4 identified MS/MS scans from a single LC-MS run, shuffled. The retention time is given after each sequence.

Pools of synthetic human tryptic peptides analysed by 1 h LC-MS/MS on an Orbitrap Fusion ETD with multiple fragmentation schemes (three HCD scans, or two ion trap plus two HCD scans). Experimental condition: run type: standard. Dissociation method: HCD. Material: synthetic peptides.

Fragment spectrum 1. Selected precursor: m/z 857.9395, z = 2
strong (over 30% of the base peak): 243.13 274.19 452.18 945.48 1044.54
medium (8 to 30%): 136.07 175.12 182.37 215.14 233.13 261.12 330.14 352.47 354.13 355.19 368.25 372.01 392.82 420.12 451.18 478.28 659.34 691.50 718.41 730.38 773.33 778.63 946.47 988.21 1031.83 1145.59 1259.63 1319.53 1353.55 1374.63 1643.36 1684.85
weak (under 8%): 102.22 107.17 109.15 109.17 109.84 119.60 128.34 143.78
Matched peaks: 175.12 [y1], 215.14 [a2], 243.13 [b2], 274.19 [y2], 330.14 [int. NNT], 659.34 [y6], 730.38 [y7], 945.48 [y10], 1044.54 [y11], 1145.59 [y12], 1259.63 [y13]
Peptide call: LEVNNTVSGAAAQADVR
Chance of being right: 99%
Elution time: 31.9 minutes

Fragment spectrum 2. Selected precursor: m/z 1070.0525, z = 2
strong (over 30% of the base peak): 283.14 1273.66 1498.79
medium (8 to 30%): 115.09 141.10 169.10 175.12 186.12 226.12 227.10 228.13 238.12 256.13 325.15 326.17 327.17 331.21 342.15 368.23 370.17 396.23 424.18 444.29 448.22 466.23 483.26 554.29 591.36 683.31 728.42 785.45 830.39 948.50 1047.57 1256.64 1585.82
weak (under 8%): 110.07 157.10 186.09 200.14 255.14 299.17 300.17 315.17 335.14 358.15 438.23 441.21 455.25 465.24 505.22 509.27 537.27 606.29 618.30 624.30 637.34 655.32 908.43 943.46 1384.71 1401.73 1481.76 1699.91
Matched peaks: 110.07 [Imm-H], 141.10 [int. PA-CO], 157.10 [int. GV], 169.10 [int. PA], 175.12 [y1], 186.09 [int. AN], 226.12 [int. PQ], 227.10 [int. PE], 228.13 [a3], 238.12 [b3-H2O], 256.13 [b3], 283.14 [int. PAN], 299.17 [a4], 315.17 [int. NLS], 326.17 [int. PEV], 327.17 [b4], 331.21 [y3], 342.15 [int. GHF], 358.15 [int. YGH], 370.17 [int. SPAN], 424.18 [b5-NH3], 441.21 [b5], 444.29 [y4], 505.22 [int. YGHF], 537.27 [b6-NH3], 554.29 [b6], 591.36 [y5], 624.30 [b7-NH3], 637.34 [y11^2+], 728.42 [y6], 785.45 [y7], 948.50 [y8], 1047.57 [y9], 1256.64 [y11-NH3], 1273.66 [y11], 1384.71 [y12-NH3], 1401.73 [y12], 1481.76 [y13-NH3], 1498.79 [y13], 1585.82 [y14]
Peptide call: ASPANLSPQPEVYGHFLGVR
Chance of being right: 98%
Elution time: 44.0 minutes

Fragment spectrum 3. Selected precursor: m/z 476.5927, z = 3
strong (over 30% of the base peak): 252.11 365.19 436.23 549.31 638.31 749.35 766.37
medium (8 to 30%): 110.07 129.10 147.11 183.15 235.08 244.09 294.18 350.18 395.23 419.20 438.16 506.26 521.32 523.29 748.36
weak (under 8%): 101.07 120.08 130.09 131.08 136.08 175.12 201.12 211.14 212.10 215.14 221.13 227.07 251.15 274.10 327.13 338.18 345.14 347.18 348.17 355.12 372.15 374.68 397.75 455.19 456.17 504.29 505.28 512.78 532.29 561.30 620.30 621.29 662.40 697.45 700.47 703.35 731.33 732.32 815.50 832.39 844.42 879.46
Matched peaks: 101.07 [Imm-Q], 110.07 [Imm-H], 120.08 [Imm-F], 129.10 [y1-H2O], 130.09 [y1-NH3], 147.11 [y1], 235.08 [b2-NH3], 244.09 [int. QD], 251.15 [int. HI], 252.11 [b2], 294.18 [y2], 327.13 [int. DQT-H2O], 345.14 [int. DQT], 347.18 [b3-H2O], 348.17 [b3-NH3], 365.19 [b3], 372.15 [int. QDQ], 374.68 [y6-H2O^2+], 395.23 [y3], 419.20 [b4-NH3], 436.23 [b4], 505.28 [y4-H2O], 506.26 [y4-NH3], 521.32 [a5], 523.29 [y4], 549.31 [b5], 621.29 [y5-NH3], 638.31 [y5], 662.40 [b6], 748.36 [y6-H2O], 749.35 [y6-NH3], 766.37 [y6], 879.46 [y7]
Peptide call: NHIAIIQDQTFK
Chance of being right: 99%
Elution time: 33.6 minutes

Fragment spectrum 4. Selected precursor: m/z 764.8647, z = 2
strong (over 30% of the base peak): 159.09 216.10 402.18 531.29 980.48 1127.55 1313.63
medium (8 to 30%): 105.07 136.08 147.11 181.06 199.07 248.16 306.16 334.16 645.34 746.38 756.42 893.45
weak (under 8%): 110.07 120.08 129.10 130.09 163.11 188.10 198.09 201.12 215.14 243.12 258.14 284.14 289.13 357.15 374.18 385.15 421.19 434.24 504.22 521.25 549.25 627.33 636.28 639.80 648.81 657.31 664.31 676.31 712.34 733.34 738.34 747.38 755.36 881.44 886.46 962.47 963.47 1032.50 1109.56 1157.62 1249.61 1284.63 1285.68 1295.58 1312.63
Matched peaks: 120.08 [Imm-F], 129.10 [y1-H2O], 130.09 [y1-NH3], 147.11 [y1], 159.09 [Imm-W], 188.10 [a2], 198.09 [b2-H2O], 199.07 [b2-NH3], 216.10 [b2], 248.16 [y2], 284.14 [int. PW], 306.16 [int. WF-CO], 334.16 [int. WF], 374.18 [a3], 385.15 [b3-NH3], 402.18 [b3], 421.19 [int. WFS], 434.24 [y3], 521.25 [a4], 531.29 [y4], 549.25 [b4], 627.33 [y5-H2O], 636.28 [b5], 645.34 [y5], 648.81 [y10-NH3^2+], 712.34 [y11-H2O^2+], 746.38 [y6], 893.45 [y7], 962.47 [y8-H2O], 963.47 [y8-H2O isotope], 980.48 [y8], 1127.55 [y9], 1313.63 [y10]
Peptide call: SQWFSFTNPWTK
Chance of being right: 99%
Elution time: 54.4 minutes